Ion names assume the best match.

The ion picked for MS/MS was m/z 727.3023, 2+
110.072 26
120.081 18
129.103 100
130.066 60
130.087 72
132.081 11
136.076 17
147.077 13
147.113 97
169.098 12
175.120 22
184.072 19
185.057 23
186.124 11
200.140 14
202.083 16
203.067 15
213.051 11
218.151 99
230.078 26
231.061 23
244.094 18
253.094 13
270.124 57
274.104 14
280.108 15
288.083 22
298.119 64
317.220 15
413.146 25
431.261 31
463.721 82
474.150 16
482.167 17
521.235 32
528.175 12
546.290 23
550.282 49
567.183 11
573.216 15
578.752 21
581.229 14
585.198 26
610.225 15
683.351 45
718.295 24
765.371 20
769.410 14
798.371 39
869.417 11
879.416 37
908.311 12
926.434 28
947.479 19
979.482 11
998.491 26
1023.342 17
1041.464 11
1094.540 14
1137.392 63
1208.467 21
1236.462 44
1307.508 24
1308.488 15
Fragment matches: 147.113 (y(1) +K), 218.151 (y(2) +A), 317.220 (y(3) +V), 431.261 (y(4) +N), 546.290 (y(5) +D), 683.351 (y(6) +H), 798.371 (y(7) +D), 869.417 (y(8) +A), 926.434 (y(9) +G), 463.721 (y(9)++), 1041.464 (y(10) +D), 521.235 (y(10)++), 578.752 (y(11)++ +D), 298.119 (b(2) +(pyro)-QW), 413.146 (b(3) +D), 528.175 (b(4) +D), 585.198 (b(5) +G), 908.311 (b(8) +ADH), 1023.342 (b(9) +D), 1137.392 (b(10) +N), 1236.462 (b(11) +V), 1307.508 (b(12) +A), 129.103 (y(1)-H2O), 130.087 (y(1)-NH3), 200.140 (y(2)-H2O), 280.108 (b(2)-H2O), 567.183 (b(5)-H2O), 610.225 (b(11)-NH3++), 270.124 (a(2)), 1208.467 (a(11)), 718.295 (prec-H2O++), 202.083 (DN-CO internal), 203.067 (DD-CO internal), 230.078 (DN internal), 231.061 (DD internal), 244.094 (DGA internal), 253.094 (DH internal), 288.083 (DDG internal), 482.167 (DHDN internal), 110.072 (imm H)
Match: (pyro)-QWDDGADHDNVAK [99%]
Elemental formula: C61H84N18O24
Calculated monoisotopic mass: 1452.5906 Da
Intensity explained: 73%
Bonds covered: 11 of 12
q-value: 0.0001
Precursor neutral mass: 1452.590 Da
Residues whose order the peaks leave open: Q1-W2

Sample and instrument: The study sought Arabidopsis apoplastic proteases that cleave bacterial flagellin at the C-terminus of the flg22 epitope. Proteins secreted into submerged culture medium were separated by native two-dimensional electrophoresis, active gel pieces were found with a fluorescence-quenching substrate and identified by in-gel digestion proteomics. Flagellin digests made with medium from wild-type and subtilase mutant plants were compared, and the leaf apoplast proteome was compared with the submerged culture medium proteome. Sample details: organism: Arabidopsis thaliana; strain: Columbia; material: submerged culture medium; genotype: wild type; medium: B5 liquid medium with 1% sucrose; extract: Lys-C/trypsin digest. The proteins underwent trypsin digestion. The peptide ions were fragmented by HCD; the mass spectrometer was Q Exactive.